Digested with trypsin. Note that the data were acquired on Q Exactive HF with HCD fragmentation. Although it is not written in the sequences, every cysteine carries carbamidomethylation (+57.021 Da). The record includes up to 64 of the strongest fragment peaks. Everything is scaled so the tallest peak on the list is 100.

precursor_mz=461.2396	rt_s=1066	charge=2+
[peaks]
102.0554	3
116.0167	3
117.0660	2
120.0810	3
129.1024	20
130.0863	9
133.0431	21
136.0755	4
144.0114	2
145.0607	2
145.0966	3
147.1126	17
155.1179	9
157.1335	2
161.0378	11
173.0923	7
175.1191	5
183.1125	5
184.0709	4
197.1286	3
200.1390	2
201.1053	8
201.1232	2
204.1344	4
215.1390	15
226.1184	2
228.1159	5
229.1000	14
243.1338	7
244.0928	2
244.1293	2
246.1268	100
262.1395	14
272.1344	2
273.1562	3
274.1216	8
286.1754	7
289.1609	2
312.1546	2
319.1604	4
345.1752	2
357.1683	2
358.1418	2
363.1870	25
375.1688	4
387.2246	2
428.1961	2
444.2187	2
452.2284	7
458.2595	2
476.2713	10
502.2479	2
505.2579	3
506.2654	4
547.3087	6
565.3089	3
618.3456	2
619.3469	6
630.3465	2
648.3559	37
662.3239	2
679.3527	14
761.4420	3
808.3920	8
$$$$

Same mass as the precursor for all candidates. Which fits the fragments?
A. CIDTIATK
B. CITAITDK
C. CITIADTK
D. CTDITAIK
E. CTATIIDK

Final answer: B, CITAITDK.

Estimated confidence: confident
Fragment matches:
246.1268 a2
648.3559 y6
363.1870 y3
133.0431 a1
129.1024 y1-18
147.1126 y1
215.1390 IT internal
262.1395 y2
476.2713 y4
130.0863 y1-17
274.1216 b2
452.2284 prec-18(2+)
173.0923 TA internal
286.1754 ITA internal
547.3087 y5
375.1688 b3
145.0966 TA-28 internal
761.4420 y7
197.1286 IT-18 internal
630.3465 y6-18
387.2246 TAIT internal
428.1961 b4-18
244.1293 y2-18
458.2595 y4-18
345.1752 y3-18